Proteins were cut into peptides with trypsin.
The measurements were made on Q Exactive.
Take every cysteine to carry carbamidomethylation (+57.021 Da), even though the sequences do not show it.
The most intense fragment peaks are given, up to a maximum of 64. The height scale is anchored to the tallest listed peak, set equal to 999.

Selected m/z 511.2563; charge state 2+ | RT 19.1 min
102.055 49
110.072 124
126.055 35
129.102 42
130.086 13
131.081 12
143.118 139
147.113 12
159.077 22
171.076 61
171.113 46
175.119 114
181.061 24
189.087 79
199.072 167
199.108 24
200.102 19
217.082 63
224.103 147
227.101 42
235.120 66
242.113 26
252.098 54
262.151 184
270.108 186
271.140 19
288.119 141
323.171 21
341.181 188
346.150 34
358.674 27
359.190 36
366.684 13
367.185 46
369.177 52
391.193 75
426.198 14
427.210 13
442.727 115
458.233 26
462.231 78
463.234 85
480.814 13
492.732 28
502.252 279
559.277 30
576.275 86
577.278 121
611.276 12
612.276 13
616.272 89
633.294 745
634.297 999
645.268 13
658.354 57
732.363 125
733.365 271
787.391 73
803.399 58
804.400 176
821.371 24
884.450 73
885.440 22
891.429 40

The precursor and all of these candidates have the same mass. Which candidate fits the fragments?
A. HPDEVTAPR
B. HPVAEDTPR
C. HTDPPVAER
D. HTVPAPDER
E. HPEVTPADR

E

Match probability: 0.99
Matched peaks:
- y1, 175.119
- y4, 458.233
- y5, 559.277
- y6, 658.354
- y7, 787.391
- y8, 884.450
- y8(2+), 442.727
- b2, 235.120
- b4, 463.234
- b7, 732.363
- b7(2+), 366.684
- y5-H2O(2+), 271.140
- b3-H2O, 346.150
- prec-H2O(2+), 502.252
- imm(E), 102.055
- imm(H), 110.072